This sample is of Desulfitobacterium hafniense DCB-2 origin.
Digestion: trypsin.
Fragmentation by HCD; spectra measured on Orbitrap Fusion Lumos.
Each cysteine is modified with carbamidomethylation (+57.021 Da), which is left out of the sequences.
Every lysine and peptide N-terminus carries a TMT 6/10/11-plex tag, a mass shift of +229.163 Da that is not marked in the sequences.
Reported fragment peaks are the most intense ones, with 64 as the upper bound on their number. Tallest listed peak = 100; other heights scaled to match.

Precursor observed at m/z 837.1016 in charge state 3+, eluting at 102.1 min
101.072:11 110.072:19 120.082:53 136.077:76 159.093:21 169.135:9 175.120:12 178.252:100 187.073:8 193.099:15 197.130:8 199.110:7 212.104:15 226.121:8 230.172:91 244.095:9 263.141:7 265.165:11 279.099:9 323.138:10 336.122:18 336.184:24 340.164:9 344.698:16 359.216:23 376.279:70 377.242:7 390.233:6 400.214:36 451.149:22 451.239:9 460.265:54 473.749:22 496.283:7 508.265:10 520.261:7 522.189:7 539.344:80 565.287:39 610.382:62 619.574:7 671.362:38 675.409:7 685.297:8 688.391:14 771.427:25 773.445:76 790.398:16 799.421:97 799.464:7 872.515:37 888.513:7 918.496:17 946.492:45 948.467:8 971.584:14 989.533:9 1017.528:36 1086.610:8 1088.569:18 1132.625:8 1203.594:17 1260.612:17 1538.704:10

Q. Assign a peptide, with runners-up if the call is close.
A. ETPNQFAADGYDVVYAYK
Chance of being right: 0.99
Alternative assignments: none

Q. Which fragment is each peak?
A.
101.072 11 Imm-Q
110.072 19 none
120.082 53 Imm-F
136.077 76 Imm-Y
159.093 21 none
169.135 9 none
175.120 12 none
178.252 100 none
187.073 8 int AD
193.099 15 none
197.130 8 none
199.110 7 int TP
212.104 15 int PN
226.121 8 none
230.172 91 intact tag
244.095 9 int ADG
263.141 7 int VY
265.165 11 none
279.099 9 int YD
323.138 10 none
336.122 18 int DGY
336.184 24 none
340.164 9 int PNQ
344.698 16 none
359.216 23 b1
376.279 70 y1
377.242 7 none
390.233 6 none
400.214 36 none
451.149 22 int DGYD
451.239 9 none
460.265 54 b2
473.749 22 none
496.283 7 none
508.265 10 none
520.261 7 none
522.189 7 none
539.344 80 y2
565.287 39 none
610.382 62 y3
619.574 7 none
671.362 38 b4
675.409 7 none
685.297 8 none
688.391 14 none
771.427 25 a5
773.445 76 y4
790.398 16 none
799.421 97 b5
799.464 7 none
872.515 37 y5
888.513 7 none
918.496 17 a6
946.492 45 b6
948.467 8 none
971.584 14 y6
989.533 9 a7
1017.528 36 b7
1086.610 8 y7
1088.569 18 b8
1132.625 8 none
1203.594 17 b9
1260.612 17 b10
1538.704 10 b12

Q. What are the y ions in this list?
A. y1, y2, y3, y4, y5, y6 and y7.

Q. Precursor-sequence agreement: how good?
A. Theoretical m/z = 837.0932, thus error = +10.0 ppm.

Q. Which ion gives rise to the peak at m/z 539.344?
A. The identity of the m/z 539.344 peak is y2: the last 2 residues (YK), charge 1+.

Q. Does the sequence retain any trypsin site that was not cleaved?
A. The peptide contains none.